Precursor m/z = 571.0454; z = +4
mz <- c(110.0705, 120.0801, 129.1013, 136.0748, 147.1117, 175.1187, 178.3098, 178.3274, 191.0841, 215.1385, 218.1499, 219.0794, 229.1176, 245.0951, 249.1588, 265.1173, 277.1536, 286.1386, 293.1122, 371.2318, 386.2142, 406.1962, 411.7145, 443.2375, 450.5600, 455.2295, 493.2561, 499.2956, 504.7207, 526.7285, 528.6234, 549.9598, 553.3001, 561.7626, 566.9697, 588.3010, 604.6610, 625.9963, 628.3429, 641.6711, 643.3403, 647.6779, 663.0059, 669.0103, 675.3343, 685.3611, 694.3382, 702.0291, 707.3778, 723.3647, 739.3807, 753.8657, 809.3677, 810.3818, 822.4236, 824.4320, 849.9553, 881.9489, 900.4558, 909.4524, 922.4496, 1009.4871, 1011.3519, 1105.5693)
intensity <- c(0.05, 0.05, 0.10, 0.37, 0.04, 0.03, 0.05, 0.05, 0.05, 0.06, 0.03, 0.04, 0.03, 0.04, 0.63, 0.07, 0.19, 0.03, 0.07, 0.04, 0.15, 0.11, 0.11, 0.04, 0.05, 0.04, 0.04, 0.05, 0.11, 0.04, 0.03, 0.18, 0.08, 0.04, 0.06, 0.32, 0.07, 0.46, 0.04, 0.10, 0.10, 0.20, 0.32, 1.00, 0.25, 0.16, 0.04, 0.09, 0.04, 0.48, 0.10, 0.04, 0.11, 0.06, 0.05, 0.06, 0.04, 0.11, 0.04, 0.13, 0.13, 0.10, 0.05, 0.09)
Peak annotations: 110.0705 is imm. H | 136.0748 is imm. Y | 175.1187 is y1 | 229.1176 is internal LD | 245.0951 is internal PM[+15.9949] | 249.1588 is a2 | 265.1173 is internal YE-CO | 277.1536 is b2 | 286.1386 is internal LDG | 293.1122 is internal YE | 386.2142 is y4 | 406.1962 is b3 | 411.7145 is y8++ | 450.5600 is y13+++ | 455.2295 is y9++ | 493.2561 is y14+++ | 499.2956 is y5 | 549.9598 is y16+++ | 588.3010 is y17+++ | 625.9963 is y18+++ | 628.3429 is y6 | 669.0103 is y19+++ | 675.3343 is y13++ | 685.3611 is y7 | 707.3778 is y14-CH4SO++ | 723.3647 is y20+++ | 739.3807 is y14++ | 822.4236 is y8 | 824.4320 is y16++ | 881.9489 is y17++ | 909.4524 is y9 | 1105.5693 is y11
Best match: LYELDGLKPM[+15.9949]PVSHGEIPGGR (firm)
Monoisotopic mass: 2280.1573 Da | Precursor error: -2.1 ppm | Explained intensity: 70% | Bond coverage: 15 of 20 | Measured neutral mass: 2280.152 Da

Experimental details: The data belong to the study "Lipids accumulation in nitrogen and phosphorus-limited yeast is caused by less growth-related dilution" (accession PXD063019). The study covers Yarrowia lipolytica and Rhodotorula toruloides. Digestion protease: trypsin. Peptides were fragmented with HCD.